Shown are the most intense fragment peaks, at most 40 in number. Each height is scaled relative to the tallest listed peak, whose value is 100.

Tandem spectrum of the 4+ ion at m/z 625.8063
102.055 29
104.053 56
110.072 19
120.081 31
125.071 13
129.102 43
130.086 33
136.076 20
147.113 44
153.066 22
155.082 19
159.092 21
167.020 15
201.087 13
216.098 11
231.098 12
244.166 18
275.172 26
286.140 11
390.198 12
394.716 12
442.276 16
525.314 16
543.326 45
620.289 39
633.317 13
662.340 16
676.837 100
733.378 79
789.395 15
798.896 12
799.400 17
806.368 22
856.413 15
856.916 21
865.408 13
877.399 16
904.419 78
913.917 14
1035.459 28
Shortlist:
- RITATMDDMLSTRSSTLTEDGAK	99%
Calculated mass: 2499.1945 Da
Precursor error: +0.6 ppm
Share of listed intensity explained: 72%
Taxon: Homo sapiens
Neutral mass: 2499.196 Da
Order not shown by the fragments: R1-A4, T12-T16, T18-E19, G21-A22
Assignments:
- immonium E, 102.06
- immonium M, 104.05
- y1-H2O, 129.10
- y1-NH3, 130.09
- y1, 147.11
- int(TE), 231.10
- y3, 275.17
- y4, 390.20
- b4, 442.28
- b5-H2O, 525.31
- b5, 543.33
- y6, 620.29
- y12++, 633.32
- y13++, 676.84
- y7, 733.38
- b7, 789.40
- y15++, 798.90
- y15++ iso1, 799.40
- y16++, 856.41
- y16++ iso1, 856.92
- b8, 904.42
- y17++, 913.92
- b9, 1035.46

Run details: The sample was prepared from Homo sapiens. Sample details: method: Q Exactive, LC-MS/MS. Proteins were proteolysed with trypsin. Tandem mass spectra were obtained by HCD.